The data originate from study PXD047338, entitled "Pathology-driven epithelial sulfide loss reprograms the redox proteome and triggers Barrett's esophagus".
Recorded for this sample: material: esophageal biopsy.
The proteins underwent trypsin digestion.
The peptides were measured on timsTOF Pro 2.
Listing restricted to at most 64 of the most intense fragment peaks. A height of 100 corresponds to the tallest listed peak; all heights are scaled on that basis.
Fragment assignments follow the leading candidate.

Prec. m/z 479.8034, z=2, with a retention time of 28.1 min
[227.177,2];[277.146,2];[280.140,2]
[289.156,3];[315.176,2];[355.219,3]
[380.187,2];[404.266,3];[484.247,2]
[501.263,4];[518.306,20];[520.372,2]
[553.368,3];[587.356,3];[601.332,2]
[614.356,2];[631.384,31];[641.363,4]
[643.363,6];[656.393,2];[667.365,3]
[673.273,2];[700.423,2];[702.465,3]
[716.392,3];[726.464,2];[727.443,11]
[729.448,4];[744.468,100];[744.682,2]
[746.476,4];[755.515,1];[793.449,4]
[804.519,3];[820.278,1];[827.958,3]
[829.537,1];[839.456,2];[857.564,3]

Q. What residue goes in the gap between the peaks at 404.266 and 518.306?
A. A difference of 114.040 is observed; it matches asparagine (N), residue mass 114.043.

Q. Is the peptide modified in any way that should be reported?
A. No reportable modification.

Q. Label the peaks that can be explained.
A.
int. IL	227.177
y3	404.266
y4	518.306
y5-NH3	614.356
y5	631.384
b6	656.393
y6-H2O	726.464
y6-NH3	727.443
y6	744.468
y7	857.564

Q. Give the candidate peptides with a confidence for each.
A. TILLNTKR
Conf.: confident
Lower-ranked matches: none

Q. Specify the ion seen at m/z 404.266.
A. m/z 404.266 is y3: the last 3 residues (TKR), charge 1+.

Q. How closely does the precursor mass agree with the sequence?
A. From the calculated m/z, 479.8058, an error of -5.1 ppm follows.

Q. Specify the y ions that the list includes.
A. y3, y4, y5, y6 and y7.

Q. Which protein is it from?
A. Ras GTPase-activating-like protein IQGAP1 (IQGAP1, P46940), residues 1383 to 1390.